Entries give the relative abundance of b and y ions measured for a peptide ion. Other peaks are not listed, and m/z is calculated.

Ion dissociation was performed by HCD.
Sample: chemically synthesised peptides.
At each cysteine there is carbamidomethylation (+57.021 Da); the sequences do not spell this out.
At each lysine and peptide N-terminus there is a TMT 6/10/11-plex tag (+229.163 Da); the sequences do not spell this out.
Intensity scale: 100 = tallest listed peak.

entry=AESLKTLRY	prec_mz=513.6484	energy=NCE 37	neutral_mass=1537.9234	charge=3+
182.081; 12% y1
301.207; 12% b1
430.250; 25% b2
451.266; 6% y3
494.316; 100% b5 2+
517.282; 38% b3
544.839; 94% b6 2+
552.314; 12% y4
555.348; 31% y7 2+
601.381; 75% b7 2+
619.869; 19% y8 2+
630.366; 12% b4
//

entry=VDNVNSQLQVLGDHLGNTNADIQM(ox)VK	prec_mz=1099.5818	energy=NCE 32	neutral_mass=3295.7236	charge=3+
329.239; 4% b1
376.276; 13% y1
444.266; 8% b2
475.344; 4% y2
558.308; 2% b3
622.380; 2% y3
657.377; 5% b4
750.438; 4% y4
771.420; 4% b5
843.446; 4% y13 2+
858.452; 3% b6
863.522; 4% y5
874.960; 15% b14 2+
929.470; 4% y15 2+
931.502; 7% b15 2+
960.013; 4% b16 2+
978.549; 2% y6
986.012; 2% y16 2+
986.510; 7% b7
1017.034; 4% b17 2+
1035.546; 3% y17 2+
1067.558; 10% b18 2+
1099.575; 100% y18 2+
1124.580; 2% b19 2+
1160.098; 1% b20 2+
1163.629; 2% y8
1217.612; 4% b21 2+
1227.653; 4% b9
1264.677; 1% y9
1274.154; 1% b22 2+
1326.721; 4% b10
1427.240; 1% y24 2+
1435.741; 4% y11
1439.806; 3% b11
1548.825; 1% y12
1611.854; 3% b13
//

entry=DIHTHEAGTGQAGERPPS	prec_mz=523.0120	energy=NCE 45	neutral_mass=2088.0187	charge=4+
203.103; 31% y2
278.487; 1% b5 3+
298.174; 10% b3 2+
300.155; 75% y3
321.501; 7% b6 3+
345.197; 58% b1
348.698; 10% b4 2+
364.187; 3% b8 3+
416.877; 2% b10 3+
417.227; 48% b5 2+
456.257; 29% y4
458.281; 37% b2
481.748; 94% b6 2+
483.242; 1% b12 3+
517.267; 43% b7 2+
545.778; 38% b8 2+
585.299; 20% y5
595.340; 42% b3
624.812; 11% b10 2+
642.321; 100% y6
688.841; 3% b11 2+
696.388; 29% b4
713.358; 49% y7
833.447; 3% b5
962.489; 2% b6
//

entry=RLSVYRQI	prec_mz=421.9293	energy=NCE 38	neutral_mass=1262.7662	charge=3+
132.102; 19% y1
193.639; 45% b1 2+
260.160; 7% y2
293.697; 30% b3 2+
343.232; 52% b4 2+
386.271; 8% b1
424.763; 70% b5 2+
502.814; 56% b6 2+
579.325; 100% y4
586.387; 7% b3
678.393; 26% y5
685.456; 16% b4
765.425; 35% y6
848.519; 14% b5
878.509; 15% y7
//

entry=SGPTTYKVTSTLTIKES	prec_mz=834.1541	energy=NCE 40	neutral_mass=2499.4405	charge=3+
317.202; 82% b1
374.224; 73% b2
572.324; 31% b4
592.350; 100% y3
597.350; 100% b7 2+
646.884; 59% b8 2+
673.372; 40% b5
697.408; 46% b9 2+
705.434; 50% y4
740.924; 32% b10 2+
791.448; 64% b11 2+
806.482; 52% y5
836.435; 37% b6
847.990; 32% b12 2+
898.514; 47% b13 2+
919.566; 23% y6
1020.614; 19% y7
1064.119; 16% y15 2+
1107.646; 38% y8
1208.694; 26% y9
1307.762; 19% y10
//

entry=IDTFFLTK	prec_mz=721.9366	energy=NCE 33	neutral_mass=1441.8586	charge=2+
343.254; 48% b1
376.276; 44% y1
458.281; 100% b2
477.323; 44% y2
559.329; 27% b3
590.407; 33% y3
706.397; 34% b4
737.476; 35% y4
853.466; 24% b5
884.544; 15% y5
966.550; 15% b6
985.592; 33% y6
1067.597; 8% b7
1100.619; 28% y7
//

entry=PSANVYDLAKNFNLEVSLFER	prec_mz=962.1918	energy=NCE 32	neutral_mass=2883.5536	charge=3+
175.119; 57% y1
414.255; 14% b2
485.292; 14% b3
599.335; 29% b4
651.346; 14% y5
698.403; 29% b5
750.414; 29% y6
759.440; 43% b10 2+
816.461; 29% b11 2+
862.980; 14% y12 2+
879.457; 14% y7
889.996; 14% b12 2+
898.499; 14% y13 2+
947.017; 29% b13 2+
955.041; 100% y14 2+
976.494; 100% b7
1003.559; 14% b14 2+
1068.080; 29% b15 2+
1089.578; 14% b8
1094.086; 14% y16 2+
1106.584; 14% y9
1117.615; 14% b16 2+
1160.615; 14% b9
1161.131; 14% b17 2+
1253.652; 14% y10
1355.728; 43% b20 2+
1367.695; 29% y11
//

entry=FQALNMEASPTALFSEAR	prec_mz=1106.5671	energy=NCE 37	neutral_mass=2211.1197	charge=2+
175.119; 29% y1
246.156; 45% y2
375.199; 4% y3
377.239; 69% b1
462.231; 9% y4
505.297; 100% b2
576.334; 83% b3
609.299; 13% y5
689.418; 49% b4
722.383; 9% y6
793.420; 8% y7
803.461; 54% b5
894.468; 3% y8
934.502; 20% b6
991.521; 26% y9
1063.544; 28% b7
1078.553; 17% y10
1134.582; 18% b8
1149.590; 28% y11
1221.614; 20% b9
1278.632; 16% y12
1409.673; 12% y13
1523.716; 9% y14
1636.800; 8% y15
1707.837; 7% y16
//

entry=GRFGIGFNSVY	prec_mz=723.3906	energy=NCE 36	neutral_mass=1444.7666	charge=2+
182.081; 23% y1
281.150; 9% y2
380.737; 4% b5 2+
409.248; 10% b6 2+
443.293; 7% b2
482.782; 17% b7 2+
539.803; 89% b8 2+
583.319; 100% b9 2+
632.854; 15% b10 2+
647.383; 6% b4
760.467; 7% b5
817.488; 12% b6
964.557; 13% b7
1078.599; 24% b8
1165.632; 18% b9
//

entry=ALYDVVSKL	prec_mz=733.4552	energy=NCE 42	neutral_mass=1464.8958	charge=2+
301.207; 100% b1
414.291; 53% b2
489.360; 17% y2
576.392; 35% y3
577.355; 14% b3
667.908; 2% b8 2+
675.460; 17% y4
692.382; 93% b4
774.529; 16% y5
791.450; 27% b5
889.556; 9% y6
890.518; 15% b6
977.551; 4% b7
1052.619; 8% y7
1165.703; 4% y8
//

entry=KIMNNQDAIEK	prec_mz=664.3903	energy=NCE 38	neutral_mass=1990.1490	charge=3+
294.218; 10% b1 2+
350.760; 12% b2 2+
376.276; 50% y1
416.280; 15% b3 2+
473.301; 23% b4 2+
505.318; 50% y2
530.323; 26% b5 2+
587.428; 14% b1
594.352; 23% b6 2+
618.402; 26% y3
651.866; 100% b7 2+
687.384; 37% b8 2+
689.440; 45% y4
743.926; 12% b9 2+
804.466; 27% y5
808.448; 9% b10 2+
945.596; 8% b4
1059.639; 6% b5
//